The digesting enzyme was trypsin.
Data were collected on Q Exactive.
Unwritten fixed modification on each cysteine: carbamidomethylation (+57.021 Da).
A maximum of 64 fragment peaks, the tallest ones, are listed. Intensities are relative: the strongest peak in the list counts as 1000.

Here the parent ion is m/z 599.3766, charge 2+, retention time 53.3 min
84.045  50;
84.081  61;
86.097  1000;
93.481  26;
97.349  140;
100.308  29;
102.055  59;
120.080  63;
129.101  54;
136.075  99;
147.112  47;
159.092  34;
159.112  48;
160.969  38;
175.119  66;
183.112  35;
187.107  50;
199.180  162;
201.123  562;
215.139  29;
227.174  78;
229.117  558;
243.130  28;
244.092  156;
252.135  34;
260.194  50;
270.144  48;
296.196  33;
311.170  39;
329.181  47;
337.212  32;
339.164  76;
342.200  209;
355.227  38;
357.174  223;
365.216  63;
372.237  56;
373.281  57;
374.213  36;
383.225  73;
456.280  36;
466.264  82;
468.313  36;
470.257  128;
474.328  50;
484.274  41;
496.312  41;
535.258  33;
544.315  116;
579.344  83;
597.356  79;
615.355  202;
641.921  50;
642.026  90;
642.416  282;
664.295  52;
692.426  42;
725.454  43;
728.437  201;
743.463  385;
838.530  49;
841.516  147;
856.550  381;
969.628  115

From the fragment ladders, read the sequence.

Precursor m/z 599.3766, charge 2+, neutral mass 1196.739 Da.

Here is the y series, read from the C-terminus and starting from water plus a proton (19.018):
y1 147.112: +128.094 = K
y2 260.194: +113.082 = L/I
y3 373.281: +113.087 = L/I
y4 474.328: +101.047 = T
y6 642.416: +168.088 = perhaps A + P (order unknown)
y7 743.463: +101.047 = T
y8 856.550: +113.087 = L/I
y9 969.628: +113.078 = L/I
The whole peptide (MH+) lies 228.12 above the last y ion, matching perhaps D + L/I, or E + V (order unknown)

The b series is read from the N-terminus and starts from a proton (1.007):
b2 229.117: +228.110 = perhaps D + L/I, or E + V, or M + P (order unknown)
b3 342.200: +113.083 = L/I

What the steps support is [228.110]LLT[168.088]TLLK; they leave the rest open. Leu and Ile weigh the same, so both are written L.

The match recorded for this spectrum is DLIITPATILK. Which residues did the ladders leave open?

- DL: calculated 228.111, observed 228.110
- PA: calculated 168.090, observed 168.088
Its calculated mass is 1196.738 Da, and the precursor gives 1196.739.

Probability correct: 0.99
Peak labels: [(84.081, "imm K-NH3"), (86.097, "imm L/I"), (129.101, "y1-H2O"), (147.112, "y1"), (199.180, "internal-LI-CO"), (201.123, "a2"), (215.139, "internal-IT"), (227.174, "internal-LI"), (229.117, "b2"), (252.135, "internal-TPA-H2O"), (260.194, "y2"), (270.144, "internal-TPA"), (342.200, "b3"), (372.237, "y7^2+"), (373.281, "y3"), (383.225, "internal-ITPA"), (474.328, "y4"), (496.312, "internal-PATIL"), (642.416, "y6"), (725.454, "y7-H2O"), (743.463, "y7"), (838.530, "y8-H2O"), (856.550, "y8"), (969.628, "y9")]